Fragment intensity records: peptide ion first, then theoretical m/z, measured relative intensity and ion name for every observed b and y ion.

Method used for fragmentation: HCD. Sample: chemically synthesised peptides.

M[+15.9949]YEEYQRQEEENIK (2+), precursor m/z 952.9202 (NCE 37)
147.113	100	y1
260.197	56	y2
311.106	72	b2
374.240	34	y3
440.149	51	b3
503.282	22	y4
569.191	19	b4
632.325	16	y5
668.828	6	y10²⁺
701.783	10	b10²⁺
733.350	9	y11²⁺
761.368	10	y6
797.871	5	y12²⁺
879.402	7	y13²⁺
1045.527	20	y8
1173.586	9	y9
1273.515	9	b9
1336.649	28	y10
1402.558	9	b10
1465.692	9	y11
1531.601	9	b11
1594.734	9	y12

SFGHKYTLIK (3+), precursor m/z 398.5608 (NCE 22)
147.113	8	y1
235.108	9	b2
260.197	3	y2
319.200	1	y5²⁺
360.677	3	b6²⁺
373.281	2	y3
383.247	4	y6²⁺
411.201	1	b7²⁺
429.188	2	b4
451.777	8	y7²⁺
467.743	5	b8²⁺
474.329	6	y4
480.287	100	y8²⁺
524.285	3	b9²⁺
553.821	28	y9²⁺
557.283	2	b5
637.392	6	y5
765.487	7	y6
934.478	2	b8

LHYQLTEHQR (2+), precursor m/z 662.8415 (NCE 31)
175.119	7	y1
251.150	73	b2
303.178	3	y2
414.214	22	b3
440.236	9	y3
537.770	9	y8²⁺
542.272	7	b4
569.279	6	y4
606.299	45	y9²⁺
655.356	4	b5
670.327	18	y5
783.411	22	y6
911.469	35	y7
1074.533	100	y8

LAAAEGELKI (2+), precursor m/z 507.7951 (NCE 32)
132.102	20	y1
185.128	88	b2
256.166	25	b3
260.197	33	y2
327.203	4	b4
373.281	21	y3
442.248	7	b9²⁺
451.253	6	y9²⁺
456.245	3	b5
502.324	3	y4
559.345	30	y5
642.309	13	b7
688.388	29	y6
759.425	37	y7
830.462	100	y8
883.488	7	b9
901.499	76	y9

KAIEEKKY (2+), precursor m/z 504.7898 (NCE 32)
182.081	45	y1
200.139	30	b2
310.176	45	y2
313.223	18	b3
414.253	100	b7²⁺
438.271	42	y3
567.314	27	y4
571.309	39	b5
696.356	33	y5
699.404	97	b6
809.440	61	y6
880.477	85	y7

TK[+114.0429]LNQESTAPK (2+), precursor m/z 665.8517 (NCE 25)
147.113	7	y1
244.166	44	y2
315.203	11	y3
344.193	39	b2
416.250	2	y4
457.277	23	b3
503.282	9	y5
571.320	5	b4
615.328	15	y10²⁺
632.325	9	y6
699.378	5	b5
760.384	10	y7
828.421	5	b6
874.427	40	y8
987.511	100	y9
1016.501	4	b8
1087.538	28	b9

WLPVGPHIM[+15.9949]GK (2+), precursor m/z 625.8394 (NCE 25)
147.113	1	y1
300.171	14	b2
378.197	1	y7²⁺
476.258	100	y9²⁺
532.800	4	y10²⁺
698.365	3	y6
755.387	8	y7
854.455	2	y8
951.508	40	y9